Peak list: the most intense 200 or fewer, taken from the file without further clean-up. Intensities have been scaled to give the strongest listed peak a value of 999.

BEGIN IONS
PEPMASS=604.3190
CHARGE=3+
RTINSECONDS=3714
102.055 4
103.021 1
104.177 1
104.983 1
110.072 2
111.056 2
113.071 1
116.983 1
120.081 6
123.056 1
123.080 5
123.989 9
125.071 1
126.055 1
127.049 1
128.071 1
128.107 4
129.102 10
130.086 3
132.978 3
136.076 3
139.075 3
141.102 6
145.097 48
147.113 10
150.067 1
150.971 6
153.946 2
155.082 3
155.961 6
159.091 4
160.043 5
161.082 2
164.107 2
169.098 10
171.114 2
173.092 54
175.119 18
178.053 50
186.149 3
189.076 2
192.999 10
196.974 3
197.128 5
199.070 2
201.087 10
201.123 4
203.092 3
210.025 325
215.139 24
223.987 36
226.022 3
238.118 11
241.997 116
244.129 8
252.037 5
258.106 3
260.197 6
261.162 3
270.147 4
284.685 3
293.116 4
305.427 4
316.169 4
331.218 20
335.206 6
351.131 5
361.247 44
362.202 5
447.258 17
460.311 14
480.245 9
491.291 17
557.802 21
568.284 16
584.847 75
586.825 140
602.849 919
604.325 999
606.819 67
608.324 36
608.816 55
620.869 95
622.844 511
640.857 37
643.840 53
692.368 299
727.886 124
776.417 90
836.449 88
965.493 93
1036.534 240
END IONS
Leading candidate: TASPAPATGAAAVDALDRR [0.99]
Formula: C75H127N25O27; Monoisotopic mass: 1809.9333 Da; Mass error: +1.0 ppm; Share of listed intensity explained: 15%; Cleavages seen: 9 of 18; Protein match: DUF1214 domain-containing protein (CHLRE_01g018450v5, A0A2K3E602); Position in protein: 46-64; Observed mass: 1809.935 Da
Explained peaks: 692.368 y14++ | 727.886 y15++ | 776.417 y16++ | 173.092 b2 | 643.840 y13++ | 145.097 a2 | 608.324 y12++ | 557.802 y11++ | 331.218 y2 | 175.119 y1 | 155.082 b2-H2O
Apparently also in the isolation window: TAAENDFVTLK/2 at m/z 604.81, with 147.113 y1 | 244.129 b3 | 260.197 y2 | 460.311 y4 | 836.449 y7 | 965.493 y8 | 1036.534 y9

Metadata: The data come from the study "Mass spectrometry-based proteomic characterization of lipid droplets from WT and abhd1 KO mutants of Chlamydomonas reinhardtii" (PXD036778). Sample organism: Chlamydomonas reinhardtii. Lipid droplets isolated by sucrose gradient flotation from French-press lysed N-starved cells, detergent and salt washed, trypsin digested, nanoLC-MS/MS on Q Exactive HF, label-free. Experimental condition: material: isolated lipid droplets; treatment: nitrogen starvation; genotype: wild type. Protein cleavage by trypsin. The peptides were measured on Q Exactive HF.